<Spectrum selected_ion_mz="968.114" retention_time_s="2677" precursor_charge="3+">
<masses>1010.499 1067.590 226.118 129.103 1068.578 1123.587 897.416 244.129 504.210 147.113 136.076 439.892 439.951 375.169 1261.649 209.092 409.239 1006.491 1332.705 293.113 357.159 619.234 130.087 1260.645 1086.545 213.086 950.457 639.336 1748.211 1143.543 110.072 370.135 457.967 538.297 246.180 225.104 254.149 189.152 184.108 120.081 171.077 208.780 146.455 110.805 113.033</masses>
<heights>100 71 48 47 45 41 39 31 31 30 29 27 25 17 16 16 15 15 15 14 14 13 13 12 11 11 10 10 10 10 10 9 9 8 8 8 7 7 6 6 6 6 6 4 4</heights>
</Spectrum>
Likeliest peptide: DKMEDNSALYESTSAHIIEETEYVK (99%)
Modified residues: none
Calculated monoisotopic mass: 2901.3226 Da
Bonds covered: 13 of 24
Source protein: Coiled-coil domain-containing protein 68 (CCDC68, Q9H2F9)
Species: Homo sapiens
Measured neutral mass: 2901.320 Da
Order not shown by the fragments: D1-K2, N6-A8, L9-A15, T21-E22
Matched peaks:
  147.113 y1
  246.180 y2
  409.239 y3
  639.336 y5
  897.416 y7
  1010.499 y8
  1123.587 y9
  1260.645 y10
  1006.491 y17^2+
  244.129 b2
  375.169 b3
  504.210 b4
  619.234 b5
  129.103 y1-H2O
  130.087 y1-NH3
  226.118 b2-H2O
  357.159 b3-H2O
  293.113 internal YE
  110.072 Imm-H
  136.076 Imm-Y
  1261.649 y10 isotope

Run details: In terms of species, the sample is from Homo sapiens. Protease: trypsin. The technique used to fragment the peptides was HCD.